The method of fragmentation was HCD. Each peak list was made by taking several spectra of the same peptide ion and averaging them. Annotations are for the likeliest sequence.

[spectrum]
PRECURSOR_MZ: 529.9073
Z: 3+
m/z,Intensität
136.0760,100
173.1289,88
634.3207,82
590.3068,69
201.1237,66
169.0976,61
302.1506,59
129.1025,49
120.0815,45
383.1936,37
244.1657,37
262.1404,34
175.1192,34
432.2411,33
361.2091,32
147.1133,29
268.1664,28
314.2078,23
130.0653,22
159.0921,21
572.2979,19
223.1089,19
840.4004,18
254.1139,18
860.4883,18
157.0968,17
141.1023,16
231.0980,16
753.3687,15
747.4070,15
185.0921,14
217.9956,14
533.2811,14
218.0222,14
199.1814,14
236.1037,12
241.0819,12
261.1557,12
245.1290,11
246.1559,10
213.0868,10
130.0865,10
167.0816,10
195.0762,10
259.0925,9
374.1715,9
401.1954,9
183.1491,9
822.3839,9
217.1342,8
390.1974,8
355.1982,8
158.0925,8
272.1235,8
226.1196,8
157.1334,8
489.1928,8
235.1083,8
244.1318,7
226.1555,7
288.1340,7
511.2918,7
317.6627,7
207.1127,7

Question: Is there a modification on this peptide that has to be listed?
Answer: The answer is no.

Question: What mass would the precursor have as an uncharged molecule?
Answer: Neutral mass = 3 × (m/z − 1.00728) = 1586.700 Da.

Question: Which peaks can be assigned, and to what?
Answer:
m/z 120.0815: imm. F
m/z 136.0760: imm. Y
m/z 158.0925: y1-NH3
m/z 159.0921: imm. W
m/z 175.1192: y1
m/z 231.0980: a2
m/z 241.0819: b2-H2O
m/z 246.1559: y2
m/z 254.1139: PSS-H2O internal
m/z 259.0925: b2
m/z 272.1235: PSS internal
m/z 533.2811: y4
m/z 572.2979: y5-H2O
m/z 590.3068: y5
m/z 753.3687: y6
m/z 822.3839: y7-H2O
m/z 840.4004: y7

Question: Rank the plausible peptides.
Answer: EEPSSFASYGTWAR
Reliability: 99%

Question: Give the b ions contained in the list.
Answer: b2.

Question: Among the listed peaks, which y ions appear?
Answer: y1, y2, y4, y5, y6 and y7.

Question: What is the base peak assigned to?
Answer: m/z 136.0760, ion imm. Y, the immonium ion of tyrosine.